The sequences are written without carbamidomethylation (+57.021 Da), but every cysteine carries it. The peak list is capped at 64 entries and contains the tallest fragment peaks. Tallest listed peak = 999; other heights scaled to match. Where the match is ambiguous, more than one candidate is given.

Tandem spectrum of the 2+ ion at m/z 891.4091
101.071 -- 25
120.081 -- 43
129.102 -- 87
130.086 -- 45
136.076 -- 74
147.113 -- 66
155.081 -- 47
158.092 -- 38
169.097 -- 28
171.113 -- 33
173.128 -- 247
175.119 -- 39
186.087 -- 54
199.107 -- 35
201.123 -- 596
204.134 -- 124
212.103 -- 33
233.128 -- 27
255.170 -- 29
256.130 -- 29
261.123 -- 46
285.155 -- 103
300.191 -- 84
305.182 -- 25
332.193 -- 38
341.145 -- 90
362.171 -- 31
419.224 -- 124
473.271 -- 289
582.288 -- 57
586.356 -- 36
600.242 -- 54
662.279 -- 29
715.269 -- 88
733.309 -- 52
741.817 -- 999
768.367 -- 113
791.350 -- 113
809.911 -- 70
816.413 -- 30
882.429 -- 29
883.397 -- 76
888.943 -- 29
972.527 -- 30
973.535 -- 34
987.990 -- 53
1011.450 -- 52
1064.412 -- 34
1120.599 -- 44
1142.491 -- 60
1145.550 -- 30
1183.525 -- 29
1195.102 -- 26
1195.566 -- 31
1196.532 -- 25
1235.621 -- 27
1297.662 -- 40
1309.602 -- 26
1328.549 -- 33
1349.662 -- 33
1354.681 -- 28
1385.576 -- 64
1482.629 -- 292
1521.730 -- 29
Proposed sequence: SIVPGGEMQDWYSQGK (0.99)
Mods: none
Chemical formula: C78H116N20O26S
Calculated mass: 1780.8090 Da
Share of listed intensity explained: 70%
Cleavages seen: 13 of 15
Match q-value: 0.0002
Observed mass: 1780.804 Da
Assignments: 741.817 y13^2+ | 201.123 b2 | 1482.629 y13 | 173.128 a2 | 204.134 y2 | 419.224 y4 | 768.367 y6 | 791.350 y14^2+ | 341.145 int. PGGE | 129.102 y1-H2O | 300.191 b3 | 883.397 y7 | 136.076 imm(Y) | 147.113 y1 | 1385.576 y12 | 1142.491 y9 | 582.288 y5 | 186.087 int. QG | 600.242 int. PGGEMQ | 1011.450 y8 | 733.309 y13-NH3^2+ | 155.081 int. PG | 130.086 y1-NH3 | 332.193 y3 | 158.092 int. QG-CO | 212.103 int. PGG | 1328.549 y11 | 101.071 imm(Q)
Likely interfering peptide: YPTANDFGSEIIPASAK (2+, m/z 890.94): 261.123 b2 | 305.182 y3 | 362.171 b3 | 473.271 y5 | 586.356 y6 | 662.279 b6 | 972.527 y10

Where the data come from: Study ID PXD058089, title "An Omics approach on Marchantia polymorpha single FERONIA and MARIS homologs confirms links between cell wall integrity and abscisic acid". The origin of the sample is Marchantia polymorpha. Sample details: run type: fraction series; material: thallus with rhizoids; pooled conditions: Tak-1, Tak-2, Mpfer-1, Mpmri-1; extract: strong cation exchange fractionation; fraction: SCX fraction 6. The peptides come from proteins digested with trypsin. Note that the data were acquired on Q Exactive Plus with HCD fragmentation.